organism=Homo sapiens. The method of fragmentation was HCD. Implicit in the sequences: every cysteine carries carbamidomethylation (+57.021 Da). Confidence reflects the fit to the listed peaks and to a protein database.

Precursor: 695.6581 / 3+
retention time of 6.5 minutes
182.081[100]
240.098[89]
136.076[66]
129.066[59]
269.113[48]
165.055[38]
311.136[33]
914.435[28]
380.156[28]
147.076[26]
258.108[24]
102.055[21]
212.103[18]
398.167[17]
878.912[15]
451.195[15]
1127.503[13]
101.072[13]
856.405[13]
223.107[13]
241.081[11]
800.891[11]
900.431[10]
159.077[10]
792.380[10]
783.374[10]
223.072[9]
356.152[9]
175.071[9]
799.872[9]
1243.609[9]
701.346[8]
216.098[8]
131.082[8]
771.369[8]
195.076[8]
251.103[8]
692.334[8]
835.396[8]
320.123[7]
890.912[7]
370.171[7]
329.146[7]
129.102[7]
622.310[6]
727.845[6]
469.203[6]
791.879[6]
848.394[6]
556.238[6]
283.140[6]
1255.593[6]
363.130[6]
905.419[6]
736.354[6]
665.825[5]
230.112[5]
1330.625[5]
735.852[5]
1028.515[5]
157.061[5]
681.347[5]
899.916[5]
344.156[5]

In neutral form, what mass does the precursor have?
That works out to 2083.952 Da: (m/z − 1.00728) × 3.

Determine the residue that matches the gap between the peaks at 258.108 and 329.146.
The gap equals 71.038 and corresponds to alanine (A), which has a residue mass of 71.037.

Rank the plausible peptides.
1) EQASASGAQKGRTQGGSQSSY: 99%

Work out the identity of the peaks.
101.07,imm Q
102.06,a1
129.07,int. GA
131.08,int. AS-CO
136.08,imm Y
147.08,int. SS-CO
157.06,int. SS-H2O
159.08,int. AS
175.07,int. SS
182.08,y1
216.10,int. SQ
230.11,a2
240.10,b2-H2O
241.08,b2-NH3
251.10,y2-H2O
258.11,b2
269.11,y2
311.14,b3-H2O
329.15,b3
344.16,int. SGAQ
398.17,b4-H2O
469.20,b5-H2O
556.24,b6-H2O
692.33,y13²⁺
727.85,y14²⁺
792.38,b17-H2O²⁺
799.87,y16²⁺
835.40,y17²⁺
856.41,b18-H2O²⁺
878.91,y18²⁺
899.92,b19-H2O²⁺
905.42,y19-H2O²⁺
914.44,y19²⁺
1127.50,y11
1255.59,y12